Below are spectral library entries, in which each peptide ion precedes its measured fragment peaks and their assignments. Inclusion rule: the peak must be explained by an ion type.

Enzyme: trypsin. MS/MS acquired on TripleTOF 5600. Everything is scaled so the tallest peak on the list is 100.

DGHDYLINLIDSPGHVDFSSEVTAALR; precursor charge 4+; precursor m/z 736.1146
110.0740   10 Imm-H
120.0830   10 Imm-F
173.0929   4 int TA
175.1196   13 y1+
266.1707   6 y5++
288.2003   12 y2+
310.1189   10 b3+
359.2433   28 y3+
425.1417   40 b4+
430.2830   34 y4+
531.3235   100 y5+
577.7885   7 b10++
588.1960   33 b5+
630.3853   38 y6+
673.2894   12 a6+
683.2816   12 b6-H2O+
701.2898   58 b6+
716.3586   12 y13++
718.3327   36 b13-H2O++
727.3409   20 b13++
759.4340   20 y7+
793.4065   26 y15++
814.3683   49 b7+
838.0508   7 b23+++
846.4511   13 y8+
928.4142   12 b8+
1041.5066   21 b9+
1048.4794   9 b19++
1177.5703   9 y11-H2O+
1178.5902   5 y11-NH3+
1195.5981   40 y11+
1294.6570   22 y12+
1356.6434   3 b12+
1471.7388   3 y14-NH3+
1787.8597   56 y17+
1900.9543   19 y18+
2165.0254   13 b20-H2O+
2295.0288   8 b21-NH3+
2312.0283   29 b21+
How sure: 0.99

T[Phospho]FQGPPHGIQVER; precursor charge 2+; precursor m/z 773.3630
110.0695   2 Imm-H
175.1216   3 y1+
359.1697   11 b3-H3PO4+
516.7886   3 y9++
531.2931   2 y4+
609.3234   2 y11++
682.8507   3 y12++
701.3903   7 y6+
917.4759   3 b9-H3PO4+
935.5057   7 y8+
1032.5619   8 y9+
1071.5634   2 y10-H2O+
1089.5807   19 y10+
1217.6360   2 y11+
1545.7209   100 parent+
How sure: 0.99

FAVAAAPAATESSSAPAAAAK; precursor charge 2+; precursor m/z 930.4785
120.0797   2 Imm-F
191.1178   2 a2+
214.1182   1 int AAA
218.1460   1 y2+
219.1114   2 b2+
242.1513   2 int AVA
289.1899   2 y3+
313.1863   3 int AVAA
318.1831   4 b3+
382.2054   3 int PAAAA
389.2119   2 b4+
431.2589   1 y5+
460.2561   15 b5+
503.2984   8 a6+
528.3188   17 y6+
531.2938   26 b6+
599.3483   5 y7+
628.3505   1 b7+
686.3878   3 y8+
699.3839   3 b8+
770.4149   4 b9+
773.4148   3 y9+
821.4222   2 y19++
860.4501   7 y10+
871.4647   2 b10+
921.9750   2 parent-NH3++
989.4931   8 y11+
1087.5405   1 b12+
1090.5349   10 y12+
1161.5845   3 y13+
1174.5673   1 b13+
1232.6134   3 y14+
1311.6382   2 y15-H2O+
1314.6256   1 b15-H2O+
1329.6713   6 y15+
1332.6429   4 b15+
1400.6995   17 y16+
1471.7288   5 y17+
1542.7921   2 y18+
1571.7694   1 b18+
1642.8376   2 b19+
1859.9489   100 parent+
How sure: 0.99